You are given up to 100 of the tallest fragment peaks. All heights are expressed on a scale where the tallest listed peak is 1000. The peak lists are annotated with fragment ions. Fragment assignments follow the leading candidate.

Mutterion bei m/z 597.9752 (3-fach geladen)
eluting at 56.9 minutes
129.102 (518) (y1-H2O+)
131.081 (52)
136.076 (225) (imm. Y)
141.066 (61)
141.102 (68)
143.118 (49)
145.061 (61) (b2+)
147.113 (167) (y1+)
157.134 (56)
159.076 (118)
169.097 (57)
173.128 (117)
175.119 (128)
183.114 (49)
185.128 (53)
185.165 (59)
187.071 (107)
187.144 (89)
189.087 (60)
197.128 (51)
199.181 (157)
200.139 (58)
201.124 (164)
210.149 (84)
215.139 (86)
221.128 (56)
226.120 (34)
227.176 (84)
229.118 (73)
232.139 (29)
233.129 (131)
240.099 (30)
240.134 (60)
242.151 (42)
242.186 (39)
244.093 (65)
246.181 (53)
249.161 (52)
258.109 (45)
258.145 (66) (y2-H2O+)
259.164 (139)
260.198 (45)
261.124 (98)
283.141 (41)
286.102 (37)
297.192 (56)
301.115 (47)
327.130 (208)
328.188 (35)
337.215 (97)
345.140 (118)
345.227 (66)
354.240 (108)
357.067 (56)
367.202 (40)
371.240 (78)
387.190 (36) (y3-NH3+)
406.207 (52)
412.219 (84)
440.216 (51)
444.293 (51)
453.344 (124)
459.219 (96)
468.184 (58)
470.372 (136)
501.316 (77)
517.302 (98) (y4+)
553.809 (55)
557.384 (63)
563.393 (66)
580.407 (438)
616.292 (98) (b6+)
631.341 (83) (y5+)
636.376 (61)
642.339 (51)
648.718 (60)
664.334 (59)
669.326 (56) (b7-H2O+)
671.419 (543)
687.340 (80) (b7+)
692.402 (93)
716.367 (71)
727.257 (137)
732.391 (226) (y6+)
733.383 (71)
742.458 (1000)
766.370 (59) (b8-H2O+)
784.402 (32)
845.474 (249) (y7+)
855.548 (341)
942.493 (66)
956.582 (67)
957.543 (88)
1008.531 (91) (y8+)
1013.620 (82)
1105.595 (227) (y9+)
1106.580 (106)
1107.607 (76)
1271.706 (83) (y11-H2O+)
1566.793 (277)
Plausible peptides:
1) SGETQLAPYLTNLQEK, probability 99%
Molecular formula: C78H126N20O28
Intensity explained: 22%
Source protein: MoaB/Mog domain-containing protein (CAALFM_C603820CA, Q5A8J1)
Precursor neutral mass: 1790.904 Da
Stretches of unproven order: S1-G2, E3-L6, L13-E15

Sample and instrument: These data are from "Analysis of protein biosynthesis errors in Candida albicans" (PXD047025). This one is from Candida albicans. Conditions of this sample: strain: T0; genotype: wild type; material: cells; medium: YPD; time: exponential phase (OD 1.0-1.5). Protein digestion was performed with trypsin. Source instrument: Q Exactive.